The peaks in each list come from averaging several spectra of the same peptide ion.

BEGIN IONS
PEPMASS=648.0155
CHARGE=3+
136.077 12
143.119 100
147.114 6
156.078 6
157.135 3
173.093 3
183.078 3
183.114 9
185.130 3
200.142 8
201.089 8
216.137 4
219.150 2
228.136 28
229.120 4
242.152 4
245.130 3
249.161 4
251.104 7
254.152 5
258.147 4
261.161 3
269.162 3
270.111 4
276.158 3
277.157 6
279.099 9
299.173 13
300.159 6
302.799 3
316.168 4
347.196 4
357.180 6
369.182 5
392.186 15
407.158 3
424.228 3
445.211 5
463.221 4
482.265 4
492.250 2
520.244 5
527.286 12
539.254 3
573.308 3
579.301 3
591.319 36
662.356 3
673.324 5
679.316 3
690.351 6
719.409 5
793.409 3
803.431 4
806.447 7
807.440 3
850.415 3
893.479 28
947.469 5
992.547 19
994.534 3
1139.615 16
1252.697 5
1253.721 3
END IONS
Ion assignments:
| m/z | ion |
|---|---|
| 147.114 | y1 +K |
| 276.158 | y2 +E |
| 347.196 | y3 +A |
| 591.319 | y5 +PF |
| 719.409 | y6 +K |
| 806.447 | y7 +S |
| 893.479 | y8 +S |
| 992.547 | y9 +V |
| 1139.615 | y10 +F |
| 1252.697 | y11 +L |
| 228.136 | b2 +[Carbamidomethyl]-LG |
| 299.173 | b3 +A |
| 527.286 | b5 +LD |
| 690.351 | b6 +Y |
| 803.431 | b7 +L |
| 258.147 | y2-H2O |
| 573.308 | y5-H2O |
| 143.119 | a1 |
| 200.142 | a2 |
| 662.356 | a6 |
| 157.135 | internal-AL-CO |
| 173.093 | internal-AE-CO |
| 183.078 | internal-AE-H2O |
| 185.130 | internal-AL |
| 201.089 | internal-AE |
| 216.137 | internal-SK |
| 229.120 | internal-LD |
| 242.152 | internal-GAL |
| 245.130 | internal-PF |
| 249.161 | internal-YL-CO |
| 251.104 | internal-DY-CO |
| 261.161 | internal-LF |
| 277.157 | internal-YL |
| 279.099 | internal-DY |
| 300.159 | internal-ALD |
| 316.168 | internal-PFA |
| 357.180 | internal-GALD |
| 392.186 | internal-LDY |
| 424.228 | internal-YLF |
| 445.211 | internal-PFAE |
| 463.221 | internal-ALDY |
| 539.254 | internal-DYLF |
| 136.077 | immonium Y |
| 807.440 | y7 13C |
| 1253.721 | y11 13C |
Best candidate: [Carbamidomethyl]-LGALDYLFVSSKPFAEK
Posterior probability: 99%
Other contenders: none in contention
Modifications: carbamidomethylation on the N-terminus
Calculated monoisotopic mass: 1941.0248 Da
Explained intensity: 85%
Backbone bonds with an ion: 13 of 16
From protein: HTH-type transcriptional regulator ArgP (argP, P0A8S1)
Residues: 159-175
Order taken from the database: L1-G2, L4-D5, P13-F14

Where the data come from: The specimen is from Escherichia coli. Ion dissociation was performed by HCD.